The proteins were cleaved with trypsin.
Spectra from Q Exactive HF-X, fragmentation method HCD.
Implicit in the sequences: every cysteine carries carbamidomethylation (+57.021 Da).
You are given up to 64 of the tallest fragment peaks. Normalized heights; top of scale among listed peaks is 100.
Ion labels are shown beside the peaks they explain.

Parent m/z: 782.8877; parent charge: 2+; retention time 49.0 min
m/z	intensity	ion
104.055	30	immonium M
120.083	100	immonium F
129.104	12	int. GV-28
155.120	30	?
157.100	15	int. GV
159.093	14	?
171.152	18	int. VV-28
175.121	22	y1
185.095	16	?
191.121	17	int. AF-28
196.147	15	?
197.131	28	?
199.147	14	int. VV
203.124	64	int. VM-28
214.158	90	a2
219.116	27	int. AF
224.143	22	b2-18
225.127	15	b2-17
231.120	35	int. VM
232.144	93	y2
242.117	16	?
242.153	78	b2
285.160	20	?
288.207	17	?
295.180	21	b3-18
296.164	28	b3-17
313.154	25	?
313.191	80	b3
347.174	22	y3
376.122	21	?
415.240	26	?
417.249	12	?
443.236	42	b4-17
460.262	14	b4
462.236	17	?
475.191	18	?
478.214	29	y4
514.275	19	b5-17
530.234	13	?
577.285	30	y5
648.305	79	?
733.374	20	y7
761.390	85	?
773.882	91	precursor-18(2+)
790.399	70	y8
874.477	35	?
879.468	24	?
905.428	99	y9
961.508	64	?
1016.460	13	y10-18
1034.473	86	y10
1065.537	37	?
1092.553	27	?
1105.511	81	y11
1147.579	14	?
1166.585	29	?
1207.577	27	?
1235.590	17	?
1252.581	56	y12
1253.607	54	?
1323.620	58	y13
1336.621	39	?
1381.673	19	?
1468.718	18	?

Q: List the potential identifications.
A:
1. QLAFAEN(+0.98)GGVVMDGR [0.99]

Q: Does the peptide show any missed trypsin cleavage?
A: Missed cleavages: none.